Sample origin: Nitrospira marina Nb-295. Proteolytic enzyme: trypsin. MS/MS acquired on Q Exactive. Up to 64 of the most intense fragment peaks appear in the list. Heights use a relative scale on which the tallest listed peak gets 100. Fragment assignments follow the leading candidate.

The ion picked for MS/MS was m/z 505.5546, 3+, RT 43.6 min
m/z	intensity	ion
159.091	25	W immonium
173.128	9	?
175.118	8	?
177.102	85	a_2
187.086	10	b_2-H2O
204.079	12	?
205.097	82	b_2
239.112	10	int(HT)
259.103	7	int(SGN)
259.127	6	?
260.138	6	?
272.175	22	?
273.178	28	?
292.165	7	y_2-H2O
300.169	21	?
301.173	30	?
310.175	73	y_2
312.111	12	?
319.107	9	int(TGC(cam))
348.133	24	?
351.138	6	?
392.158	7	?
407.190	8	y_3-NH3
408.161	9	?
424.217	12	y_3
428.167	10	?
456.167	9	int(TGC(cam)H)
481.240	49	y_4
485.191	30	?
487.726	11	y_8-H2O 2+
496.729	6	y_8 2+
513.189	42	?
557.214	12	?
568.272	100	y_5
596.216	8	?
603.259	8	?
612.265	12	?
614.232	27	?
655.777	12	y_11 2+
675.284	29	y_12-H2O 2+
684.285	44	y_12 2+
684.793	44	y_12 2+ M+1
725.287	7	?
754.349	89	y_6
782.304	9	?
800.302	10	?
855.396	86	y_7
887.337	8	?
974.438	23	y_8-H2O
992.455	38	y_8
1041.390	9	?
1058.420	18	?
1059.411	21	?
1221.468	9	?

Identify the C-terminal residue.
Lysine, symbol K.

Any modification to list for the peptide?
Yes (carbamidomethylation on C5).

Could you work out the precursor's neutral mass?
1513.642 Da, where the mass equals 3 times (m/z − 1.00728).

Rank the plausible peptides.
FGTGC(cam)HTWSGNYK, 99%

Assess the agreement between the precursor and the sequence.
A theoretical m/z of 505.5542 puts the error at +0.7 ppm.

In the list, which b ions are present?
b2.